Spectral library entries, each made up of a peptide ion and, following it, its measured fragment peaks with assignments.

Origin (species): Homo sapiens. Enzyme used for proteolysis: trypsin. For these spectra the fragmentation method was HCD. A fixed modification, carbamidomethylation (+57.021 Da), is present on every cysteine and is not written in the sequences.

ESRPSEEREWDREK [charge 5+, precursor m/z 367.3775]
189.087, Intensität 10.9 a2
199.071, Intensität 7.6 b2-H2O
216.098, Intensität 6.4
216.632, Intensität 5.1 y3++
217.082, Intensität 4.3 b2
227.114, Intensität 7.5
267.660, Intensität 7.0
284.171, Intensität 4.8
286.151, Intensität 4.2 internal-ER
304.161, Intensität 4.4
327.177, Intensität 16.9
355.172, Intensität 100.0 b3-H2O
360.171, Intensität 6.2
360.371, Intensität 5.2
377.184, Intensität 4.7
383.188, Intensität 19.4 y8+++
393.201, Intensität 4.4
403.231, Intensität 10.6
404.950, Intensität 8.4
405.202, Intensität 6.2
420.198, Intensität 13.8
422.204, Intensität 4.7
422.454, Intensität 4.0
422.706, Intensität 5.4
426.201, Intensität 5.2 y9+++
426.708, Intensität 23.2
426.958, Intensität 23.3
432.256, Intensität 6.5 y3
437.201, Intensität 5.5
444.866, Intensität 3.8
448.229, Intensität 6.0
448.719, Intensität 10.6
449.212, Intensität 7.4
449.542, Intensität 7.8
455.213, Intensität 28.9 y10+++
474.222, Intensität 4.7
487.564, Intensität 8.7 y11+++
500.747, Intensität 15.5 y7-H2O++
501.237, Intensität 10.1
501.727, Intensität 3.8
509.758, Intensität 8.1 y7++
510.229, Intensität 11.8
525.911, Intensität 4.7
526.231, Intensität 4.3
526.303, Intensität 4.7
529.271, Intensität 3.8 y4-H2O
539.255, Intensität 5.0 b5-H2O
547.284, Intensität 8.9 y4
556.751, Intensität 4.9
557.261, Intensität 4.9
565.271, Intensität 11.6 y8-H2O++
565.766, Intensität 14.7 y8-NH3++
574.277, Intensität 29.2 y8++
575.267, Intensität 6.2
609.264, Intensität 4.4
618.267, Intensität 10.9
621.286, Intensität 4.4
629.794, Intensität 7.7 y9-H2O++
637.332, Intensität 4.3
638.799, Intensität 19.1 y9++
654.355, Intensität 4.0
673.804, Intensität 6.1 y10-NH3++
682.316, Intensität 22.0 y10++
785.396, Intensität 12.4
Confidence: 99%

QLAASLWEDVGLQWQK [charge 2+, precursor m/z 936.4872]
101.072, Intensität 25.9 a1
104.054, Intensität 6.2
110.072, Intensität 38.7
120.081, Intensität 100.0
129.066, Intensität 13.5
129.103, Intensität 42.4 y1-H2O
130.087, Intensität 13.7 y1-NH3
136.076, Intensität 32.8
147.113, Intensität 36.9 y1
157.098, Intensität 5.7 internal-VG
159.092, Intensität 27.8 imm. W
169.134, Intensität 13.4
171.113, Intensität 7.7 internal-GL
173.129, Intensität 12.5 internal-SL-CO
175.120, Intensität 32.4
183.149, Intensität 13.5
185.092, Intensität 14.2
185.129, Intensität 13.2 internal-LA
185.166, Intensität 6.2
196.145, Intensität 15.5
197.129, Intensität 36.6
199.181, Intensität 6.9
200.141, Intensität 12.7
201.124, Intensität 15.6 internal-SL
202.083, Intensität 13.0
211.144, Intensität 6.8
212.103, Intensität 15.0
213.088, Intensität 6.4
214.155, Intensität 50.2 a2
215.139, Intensität 12.7
224.140, Intensität 14.5 b2-H2O
225.124, Intensität 12.9 b2-NH3
226.120, Intensität 5.7
242.151, Intensität 42.4 b2
243.133, Intensität 6.0
244.166, Intensität 6.6
254.151, Intensität 5.9
258.145, Intensität 22.4 y2-NH3
267.110, Intensität 6.6
268.167, Intensität 13.9
275.172, Intensität 14.4 y2
295.177, Intensität 15.9 b3-H2O
296.161, Intensität 40.1 b3-NH3
299.172, Intensität 14.7 internal-GLQ
313.188, Intensität 37.1 b3
315.144, Intensität 7.3 internal-QW
325.187, Intensität 13.0
329.192, Intensität 6.5
366.218, Intensität 6.3 b4-H2O
367.199, Intensität 16.0 b4-NH3
435.238, Intensität 5.9
436.222, Intensität 21.5
453.244, Intensität 12.4 b5-H2O
454.232, Intensität 14.8 b5-NH3
461.250, Intensität 28.4 y3
498.223, Intensität 6.4
589.307, Intensität 20.3 y4
759.418, Intensität 33.3 y6
858.482, Intensität 19.7 y7
973.511, Intensität 20.5 y8
1092.635, Intensität 14.5
1102.559, Intensität 23.0 y9
1288.629, Intensität 30.4 y10
1488.742, Intensität 14.1 y12
Confidence: 99%

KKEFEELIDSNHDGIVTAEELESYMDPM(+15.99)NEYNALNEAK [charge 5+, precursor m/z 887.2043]
129.102, Intensität 7.7 b2++
136.075, Intensität 30.3 imm. Y
147.112, Intensität 6.7 y1
201.086, Intensität 9.4 internal-AE
218.149, Intensität 8.4 y2
223.107, Intensität 12.5 internal-SY-CO
241.081, Intensität 6.6 internal-EE-H2O
243.133, Intensität 10.1 internal-EL
244.091, Intensität 4.2 internal-NE
245.094, Intensität 13.0 internal-PM(+15.99)
251.101, Intensität 7.1 internal-SY
259.092, Intensität 11.3 internal-EE
329.181, Intensität 6.6 y3-H2O
347.192, Intensität 6.4 y3
362.131, Intensität 7.1
410.137, Intensität 8.3 internal-YMD
431.174, Intensität 6.6 internal-TAEE
461.235, Intensität 25.9 y4
488.178, Intensität 15.9 internal-PM(+15.99)NE
574.318, Intensität 18.9 y5
603.206, Intensität 6.0
645.353, Intensität 17.4 y6
646.654, Intensität 19.0
652.992, Intensität 7.1
670.333, Intensität 7.7
673.318, Intensität 12.3 y12-CH4SO++
696.809, Intensität 9.9 y12-NH3++
705.320, Intensität 95.5 y12++
719.352, Intensität 10.2 b19+++
754.819, Intensität 6.8
759.399, Intensität 36.7 y7
762.366, Intensität 11.2 b20+++
762.830, Intensität 10.4 y13++
763.341, Intensität 11.8
800.390, Intensität 6.4
821.886, Intensität 9.4 b14++
843.742, Intensität 7.1
864.432, Intensität 7.1
878.428, Intensität 38.4 b15++
910.388, Intensität 14.1
922.460, Intensität 54.0 y8
927.962, Intensität 49.3 b16++
969.487, Intensität 24.0 b17-H2O++
978.483, Intensität 24.5 b17++
1004.999, Intensität 8.8 b18-H2O++
1005.494, Intensität 15.0 b18-NH3++
1014.006, Intensität 34.7 b18++
1017.921, Intensität 8.7 y17++
1041.155, Intensität 7.6
1051.508, Intensität 12.9 y9
1078.526, Intensität 39.9 b19++
1134.039, Intensität 7.0 b20-H2O++
1134.547, Intensität 14.8 b20-H2O++ isotope
1143.048, Intensität 100.0 b20++
1165.552, Intensität 23.5 y10
1199.586, Intensität 12.0 b21++
1216.072, Intensität 9.3
1218.055, Intensität 10.4
1264.111, Intensität 4.2 b22++
1264.609, Intensität 11.2 b22++ isotope
1298.613, Intensität 11.5 b23-H2O++
1345.628, Intensität 7.0 y12-CH4SO
1409.632, Intensität 21.6 y12
1524.672, Intensität 6.3
Confidence: 99%

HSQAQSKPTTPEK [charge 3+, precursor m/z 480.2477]
110.071, Intensität 41.9 imm. H
129.102, Intensität 100.0 y1-H2O
130.086, Intensität 21.0 y1-NH3
147.113, Intensität 31.2 y1
171.113, Intensität 6.3 internal-PT-CO
181.097, Intensität 7.8 internal-PT-H2O
197.104, Intensität 5.1 a2
198.124, Intensität 4.3 internal-SK-H2O
199.108, Intensität 12.9 internal-PT
212.601, Intensität 3.2 b4++
216.097, Intensität 12.5 internal-SQ
216.134, Intensität 18.8 internal-SK
225.098, Intensität 26.0 b2
227.102, Intensität 13.7 internal-PE
234.091, Intensität 3.4
240.135, Intensität 4.6
245.114, Intensität 4.6
258.145, Intensität 6.0 y2-H2O
264.135, Intensität 3.2
276.156, Intensität 10.3 y2
282.144, Intensität 9.8 internal-PTT-H2O
287.135, Intensität 9.3 internal-SQA
300.157, Intensität 6.4 internal-PTT
305.137, Intensität 5.8
328.152, Intensität 3.3 internal-TPE
335.147, Intensität 5.3 b3-H2O
336.681, Intensität 12.0 y6++
353.157, Intensität 13.7 b3
355.200, Intensität 5.5 y3-H2O
366.677, Intensität 4.0
371.685, Intensität 3.3
373.188, Intensität 4.3
373.208, Intensität 62.6 y3
396.203, Intensität 3.5
416.711, Intensität 3.4
423.215, Intensität 3.5
424.193, Intensität 24.3 b4
441.225, Intensität 11.2
456.245, Intensität 7.6 y4-H2O
471.234, Intensität 3.1
474.259, Intensität 13.1 y4
515.763, Intensität 5.8
519.779, Intensität 4.0
524.268, Intensität 3.4
524.770, Intensität 6.0 b10-H2O++
526.258, Intensität 3.2
533.775, Intensität 5.3 b10++
534.250, Intensität 4.2 b5-H2O
552.262, Intensität 17.3 b5
575.314, Intensität 7.5
576.264, Intensität 3.3
611.303, Intensität 3.3
621.287, Intensität 13.6
622.283, Intensität 3.8
636.349, Intensität 4.7
639.298, Intensität 10.2
654.359, Intensität 6.1
656.331, Intensität 3.6
672.315, Intensität 10.2
672.372, Intensität 48.7
698.414, Intensität 5.7
767.401, Intensität 4.0
800.478, Intensität 3.6
887.518, Intensität 4.5
Confidence: 99%